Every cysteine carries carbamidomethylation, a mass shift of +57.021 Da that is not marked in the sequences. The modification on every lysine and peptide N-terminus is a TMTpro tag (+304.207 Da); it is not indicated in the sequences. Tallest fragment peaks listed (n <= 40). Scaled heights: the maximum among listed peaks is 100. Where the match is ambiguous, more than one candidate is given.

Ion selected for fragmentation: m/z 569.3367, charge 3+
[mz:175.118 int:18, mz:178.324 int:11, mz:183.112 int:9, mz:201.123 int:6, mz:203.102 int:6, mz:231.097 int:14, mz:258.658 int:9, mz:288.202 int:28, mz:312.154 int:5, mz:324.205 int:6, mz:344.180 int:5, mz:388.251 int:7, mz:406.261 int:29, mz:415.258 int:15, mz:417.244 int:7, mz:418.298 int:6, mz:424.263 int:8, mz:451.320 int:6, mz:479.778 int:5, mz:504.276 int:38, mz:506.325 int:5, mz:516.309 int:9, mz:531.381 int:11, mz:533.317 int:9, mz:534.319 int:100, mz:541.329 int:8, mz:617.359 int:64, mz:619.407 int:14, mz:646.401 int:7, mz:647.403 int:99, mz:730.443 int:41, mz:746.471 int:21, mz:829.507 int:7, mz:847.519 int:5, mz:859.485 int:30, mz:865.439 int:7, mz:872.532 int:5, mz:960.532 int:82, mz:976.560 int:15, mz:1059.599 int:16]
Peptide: TQIVTEIISEIR (99%)
Chemical formula: C69[13C]7H133N17[15N]2O24; Error: -3.7 ppm; Matched intensity: 84%; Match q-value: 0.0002; Protein match: Condensin complex subunit 3 (NCAPG, Q9BPX3); Protein positions: 459-470; Measured neutral mass: 1704.988 Da; Order not shown by the fragments: none
Peak assignments: {"b2": 534.319, "b3": 647.403, "y8": 960.532, "y5": 617.359, "y6": 730.443, "y4": 504.276, "y7": 859.485, "b1": 406.261, "y2": 288.202, "b4": 746.471, "y1": 175.118, "y9": 1059.599, "b6": 976.560, "internal TE": 231.097, "a3": 619.407, "b2-H2O": 516.309, "internal VT-H2O": 183.112, "b5-H2O": 829.507, "y3": 417.244, "internal VT": 201.123, "internal TE-CO": 203.102, "internal TEI": 344.180, "b5": 847.519, "a2": 506.325}

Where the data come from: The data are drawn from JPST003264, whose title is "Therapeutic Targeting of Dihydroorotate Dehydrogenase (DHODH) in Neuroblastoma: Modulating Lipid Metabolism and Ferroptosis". Species: Homo sapiens. Digested with trypsin. Setup: Orbitrap Fusion Lumos, HCD.